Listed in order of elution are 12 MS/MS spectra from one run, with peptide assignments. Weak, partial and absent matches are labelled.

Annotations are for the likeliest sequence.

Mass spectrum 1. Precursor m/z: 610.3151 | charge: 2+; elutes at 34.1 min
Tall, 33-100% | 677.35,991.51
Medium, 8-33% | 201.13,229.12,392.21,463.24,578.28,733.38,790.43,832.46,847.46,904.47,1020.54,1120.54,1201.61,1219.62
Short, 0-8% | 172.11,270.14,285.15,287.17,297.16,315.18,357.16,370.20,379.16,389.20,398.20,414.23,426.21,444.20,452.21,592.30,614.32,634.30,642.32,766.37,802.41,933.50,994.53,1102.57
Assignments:
392.21  y4
463.24  y5
578.28  y6
677.35  y7
790.43  y8
847.46  y9
904.47  y10
991.51  y11
1120.54  y12
229.12  b2
287.17  y3-H2O
201.13  a2
1219.62  precursor
Candidates, best first:
1. VESGGLVDASTGK (confidence 99%)
Mods: none; Precursor mass error: +5.3 ppm; Species: Arabidopsis thaliana

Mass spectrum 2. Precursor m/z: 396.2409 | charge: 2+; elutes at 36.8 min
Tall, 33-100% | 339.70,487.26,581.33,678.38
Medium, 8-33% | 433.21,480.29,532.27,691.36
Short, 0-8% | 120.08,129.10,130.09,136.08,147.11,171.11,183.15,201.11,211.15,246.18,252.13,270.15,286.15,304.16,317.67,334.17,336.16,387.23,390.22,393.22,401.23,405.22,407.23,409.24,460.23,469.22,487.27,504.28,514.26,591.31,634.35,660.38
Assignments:
246.18  y2
409.24  y3
480.29  y4
581.33  y5
678.38  y6
339.70  y6++
211.15  b2
129.10  y1-H2O
130.09  y1-NH3
660.38  y6-H2O
183.15  a2
387.23  precursor-H2O++
270.15  int PTA
433.21  int PTAY
136.08  imm(Y)
Candidates, best first:
1. IPTAYVK (confidence 90%)
Mods: none; Precursor mass error: +10.5 ppm; Species: Arabidopsis thaliana

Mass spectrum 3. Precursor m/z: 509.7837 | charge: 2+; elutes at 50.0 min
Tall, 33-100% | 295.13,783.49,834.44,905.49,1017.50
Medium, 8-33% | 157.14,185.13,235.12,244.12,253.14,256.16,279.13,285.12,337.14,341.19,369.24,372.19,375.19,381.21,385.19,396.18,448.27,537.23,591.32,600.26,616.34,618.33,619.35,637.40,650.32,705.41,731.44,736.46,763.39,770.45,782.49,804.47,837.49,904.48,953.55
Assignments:
537.23  y4
650.32  y5
763.39  y6
834.44  y7
905.49  y8
372.19  y3-H2O
Candidates, best first:
1. LAALLM[+15.9949]ENK (confidence 85%)
Mods: oxidation on M6; Precursor mass error: -0.0 ppm

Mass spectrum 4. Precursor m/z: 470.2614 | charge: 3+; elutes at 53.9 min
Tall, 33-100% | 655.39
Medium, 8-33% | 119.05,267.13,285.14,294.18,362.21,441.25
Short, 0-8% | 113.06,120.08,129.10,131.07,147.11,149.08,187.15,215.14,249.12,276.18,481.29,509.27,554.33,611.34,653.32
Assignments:
147.11  y1
362.21  y3
441.25  b5
554.33  b6
655.39  b7
129.10  y1-H2O
187.15  int LT-CO
215.14  int LT
Candidates, best first:
1. TPGGKLTYQTTNK (confidence 60%)

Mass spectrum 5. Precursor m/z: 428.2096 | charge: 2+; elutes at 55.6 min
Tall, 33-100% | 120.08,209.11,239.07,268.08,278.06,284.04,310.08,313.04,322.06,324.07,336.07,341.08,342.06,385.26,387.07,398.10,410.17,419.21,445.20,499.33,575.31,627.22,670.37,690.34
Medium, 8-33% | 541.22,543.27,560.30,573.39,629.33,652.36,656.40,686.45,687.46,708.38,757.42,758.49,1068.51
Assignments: -
Candidates, best first: no reliable match

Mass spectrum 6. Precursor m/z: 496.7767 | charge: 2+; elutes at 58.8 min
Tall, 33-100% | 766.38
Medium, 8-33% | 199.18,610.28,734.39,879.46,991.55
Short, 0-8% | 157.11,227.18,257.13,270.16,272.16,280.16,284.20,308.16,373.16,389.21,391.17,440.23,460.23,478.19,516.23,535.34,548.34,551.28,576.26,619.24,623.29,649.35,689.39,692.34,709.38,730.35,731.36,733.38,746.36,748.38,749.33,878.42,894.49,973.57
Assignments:
610.28  y5
766.38  y7
879.46  y8
440.23  y8++
284.20  b3
692.34  y6-NH3
748.38  y7-H2O
199.18  a2
Candidates, best first:
1. IIGVDFNSK (confidence 60%)

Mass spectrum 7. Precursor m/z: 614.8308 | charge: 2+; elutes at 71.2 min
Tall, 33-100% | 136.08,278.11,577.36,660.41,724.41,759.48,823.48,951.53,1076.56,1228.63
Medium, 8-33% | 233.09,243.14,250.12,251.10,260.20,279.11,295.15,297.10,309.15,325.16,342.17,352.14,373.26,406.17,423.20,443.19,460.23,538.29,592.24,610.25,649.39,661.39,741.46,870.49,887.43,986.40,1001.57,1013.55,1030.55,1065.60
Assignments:
260.20  y2
724.41  y6
823.48  y7
951.53  y8
278.11  b2
406.17  b3
660.41  y6-CH4SO
759.48  y7-CH4SO
352.14  int M[+15.9949]GF
136.08  imm(Y)
Candidates, best first:
1. YNQVM[+15.9949]GFLLK (confidence 50%)

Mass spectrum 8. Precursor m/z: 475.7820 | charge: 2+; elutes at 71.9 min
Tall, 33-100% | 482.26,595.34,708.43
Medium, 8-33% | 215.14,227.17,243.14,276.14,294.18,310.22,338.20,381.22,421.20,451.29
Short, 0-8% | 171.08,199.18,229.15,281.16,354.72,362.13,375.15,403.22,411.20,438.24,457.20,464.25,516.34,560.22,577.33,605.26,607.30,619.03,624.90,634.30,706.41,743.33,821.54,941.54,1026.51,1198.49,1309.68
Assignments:
294.18  y2
381.22  y3
482.26  y4
595.34  y5
708.43  y6
354.72  y6++
243.14  b2
464.25  y4-H2O
577.33  y5-H2O
338.20  b3-H2O
451.29  b4-H2O
215.14  a2
Candidates, best first:
1. ELIITSFK (confidence 99%)
Mods: none; Precursor mass error: +1.1 ppm

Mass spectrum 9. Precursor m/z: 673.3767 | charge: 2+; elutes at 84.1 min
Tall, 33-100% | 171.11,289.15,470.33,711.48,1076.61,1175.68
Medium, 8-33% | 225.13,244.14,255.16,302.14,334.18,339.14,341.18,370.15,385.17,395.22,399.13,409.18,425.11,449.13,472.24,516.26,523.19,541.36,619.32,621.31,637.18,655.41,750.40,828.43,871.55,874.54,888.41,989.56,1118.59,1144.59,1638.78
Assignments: -
Candidates, best first: no confident match

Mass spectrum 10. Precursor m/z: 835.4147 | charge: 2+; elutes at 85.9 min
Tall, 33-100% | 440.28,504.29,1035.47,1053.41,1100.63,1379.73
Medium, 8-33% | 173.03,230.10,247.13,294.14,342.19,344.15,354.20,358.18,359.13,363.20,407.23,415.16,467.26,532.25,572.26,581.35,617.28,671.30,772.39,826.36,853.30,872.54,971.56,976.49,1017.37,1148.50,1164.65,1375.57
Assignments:
294.14  y2
407.23  y3
504.29  y4
853.30  b8
1053.41  b10
440.28  y4-CH4SO
971.56  y9-CH4SO
359.13  b4-H2O
1148.50  b11-H2O
Candidates, best first:
1. DGGFEEAM[+15.9949]SLLPIM[+15.9949]K (confidence 90%)
Mods: oxidation on M8 and oxidation on M14; Precursor mass error: +24.5 ppm

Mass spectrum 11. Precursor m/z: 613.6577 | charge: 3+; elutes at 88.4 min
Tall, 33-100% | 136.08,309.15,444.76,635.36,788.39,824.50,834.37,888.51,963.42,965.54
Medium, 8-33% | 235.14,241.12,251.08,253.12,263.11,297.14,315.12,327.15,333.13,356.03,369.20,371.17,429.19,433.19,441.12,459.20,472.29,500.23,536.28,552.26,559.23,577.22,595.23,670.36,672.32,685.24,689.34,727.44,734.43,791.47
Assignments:
536.28  y4
635.36  y5
734.43  y6
888.51  y8
444.76  y8++
788.39  b8
727.44  y7-CH4SO
824.50  y8-CH4SO
136.08  imm(Y)
Candidates, best first:
1. LFNGADAVYPGVVLM[+15.9949]TR (confidence 90%)
Mods: oxidation on M15; Precursor mass error: +6.3 ppm

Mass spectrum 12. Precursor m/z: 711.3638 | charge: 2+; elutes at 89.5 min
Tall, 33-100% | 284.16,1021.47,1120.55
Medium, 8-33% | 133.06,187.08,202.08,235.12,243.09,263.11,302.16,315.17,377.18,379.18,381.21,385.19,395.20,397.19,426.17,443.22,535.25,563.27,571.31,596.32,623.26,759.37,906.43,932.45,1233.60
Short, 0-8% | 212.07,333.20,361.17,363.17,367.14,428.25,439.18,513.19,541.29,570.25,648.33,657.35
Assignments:
381.21  y3
596.32  y5
759.37  y6
906.43  y7
1021.47  y8
1120.55  y9
1233.60  y10
284.16  b3-H2O
426.17  int DFY
Candidates, best first:
1. TSLVDFYSQFSK (confidence 98%)
Mods: none; Precursor mass error: +18.0 ppm

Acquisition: The sample derives from Arabidopsis thaliana. Cleavage enzyme: trypsin. Acquisition instrument: TripleTOF 5600.